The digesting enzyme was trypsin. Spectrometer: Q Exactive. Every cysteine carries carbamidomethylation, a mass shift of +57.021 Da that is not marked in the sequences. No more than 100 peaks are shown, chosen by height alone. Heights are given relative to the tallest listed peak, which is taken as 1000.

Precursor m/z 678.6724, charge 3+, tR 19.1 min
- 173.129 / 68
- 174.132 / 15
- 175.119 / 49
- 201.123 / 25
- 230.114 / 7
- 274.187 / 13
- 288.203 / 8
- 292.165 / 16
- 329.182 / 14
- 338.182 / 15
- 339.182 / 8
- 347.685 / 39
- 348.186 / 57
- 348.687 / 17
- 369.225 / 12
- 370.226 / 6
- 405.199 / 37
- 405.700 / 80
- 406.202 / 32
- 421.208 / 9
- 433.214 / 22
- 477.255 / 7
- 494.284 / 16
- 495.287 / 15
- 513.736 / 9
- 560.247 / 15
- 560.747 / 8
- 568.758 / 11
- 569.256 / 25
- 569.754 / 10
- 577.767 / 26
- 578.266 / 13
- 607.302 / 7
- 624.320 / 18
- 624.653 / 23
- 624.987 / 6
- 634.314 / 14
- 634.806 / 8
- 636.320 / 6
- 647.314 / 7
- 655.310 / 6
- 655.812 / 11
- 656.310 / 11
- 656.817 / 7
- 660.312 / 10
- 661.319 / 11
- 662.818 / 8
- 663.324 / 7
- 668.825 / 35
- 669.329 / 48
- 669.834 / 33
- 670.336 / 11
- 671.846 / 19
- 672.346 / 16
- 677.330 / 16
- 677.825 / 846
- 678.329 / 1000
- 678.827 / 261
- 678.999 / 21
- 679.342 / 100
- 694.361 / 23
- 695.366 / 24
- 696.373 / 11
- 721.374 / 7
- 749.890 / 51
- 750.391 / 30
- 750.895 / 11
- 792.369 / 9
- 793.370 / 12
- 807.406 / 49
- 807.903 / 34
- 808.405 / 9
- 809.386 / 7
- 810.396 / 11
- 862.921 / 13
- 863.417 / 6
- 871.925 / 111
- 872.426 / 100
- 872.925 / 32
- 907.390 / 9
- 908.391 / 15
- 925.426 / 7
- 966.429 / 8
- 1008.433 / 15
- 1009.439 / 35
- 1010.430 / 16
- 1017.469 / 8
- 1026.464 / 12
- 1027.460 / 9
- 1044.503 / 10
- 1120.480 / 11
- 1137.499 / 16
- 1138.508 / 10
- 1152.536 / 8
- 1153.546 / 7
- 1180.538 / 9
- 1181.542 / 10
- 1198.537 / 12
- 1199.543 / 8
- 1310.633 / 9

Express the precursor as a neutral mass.
The value is 2032.995 Da, the product of (m/z − 1.00728) and 3.

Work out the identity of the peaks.
175.119 [y1]; 433.214 [y5]; 647.314 [y7]; 1044.503 [y12]; 636.320 [y14++]; 671.846 [y15++]; 721.374 [y16++]; 749.890 [y17++]; 807.406 [y18++]; 871.925 [y19++]; 624.320 [y20+++]; 292.165 [b2]; 421.208 [b3]; 694.361 [b14++]; 862.921 [y19-H2O++]; 230.114 [int(SAA)]; 624.653 [y20+++ M+1]; 624.987 [y20+++ M+2]; 672.346 [y15++ M+1]; 750.391 [y17++ M+1]; 750.895 [y17++ M+2]; 807.903 [y18++ M+1]; 808.405 [y18++ M+2]; 863.417 [y19-H2O++ M+1]; 872.426 [y19++ M+1]; 872.925 [y19++ M+2]

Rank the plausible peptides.
YKEDGVAARPSAAAVDSGGGR (confidence 99%)